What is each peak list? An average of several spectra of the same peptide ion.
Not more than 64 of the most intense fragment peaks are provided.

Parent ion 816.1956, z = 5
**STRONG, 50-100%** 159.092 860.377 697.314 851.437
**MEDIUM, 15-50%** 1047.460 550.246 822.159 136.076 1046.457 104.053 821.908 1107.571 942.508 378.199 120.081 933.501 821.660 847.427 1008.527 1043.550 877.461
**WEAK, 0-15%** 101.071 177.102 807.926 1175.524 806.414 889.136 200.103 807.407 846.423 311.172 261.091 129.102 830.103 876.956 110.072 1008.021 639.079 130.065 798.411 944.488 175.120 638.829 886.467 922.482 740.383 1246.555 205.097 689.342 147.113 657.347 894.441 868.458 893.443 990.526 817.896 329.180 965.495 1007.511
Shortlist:
1) GFM[+15.9949]EVETPM[+15.9949]M[+15.9949]QVIPGGAAARPFITHHNALDLDMYLR | 0.20
2) GFMEVETPM[+15.9949]M[+15.9949]QVIPGGAAARPFITHHNALDLDM[+15.9949]YLR | 0.15
3) GFM[+15.9949]EVETPM[+15.9949]MQVIPGGAAARPFITHHNALDLDM[+15.9949]YLR | 0.10
4) GFM[+15.9949]EVETPMM[+15.9949]QVIPGGAAARPFITHHNALDLDM[+15.9949]YLR | 0.10
What each peak is for the first candidate: y5 697.314 | imm. Y 136.076 | imm. M 104.053 | imm. F 120.081 | y14-18(2+) 847.427 | y27(3+) 1008.527 | imm. Q 101.071 | a2 177.102 | internal GAA 200.103 | imm. H 110.072 | y1 175.120 | y12-18(2+) 740.383 | b2 205.097

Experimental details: The biological source of the sample is Escherichia coli. MS/MS fragmentation: HCD.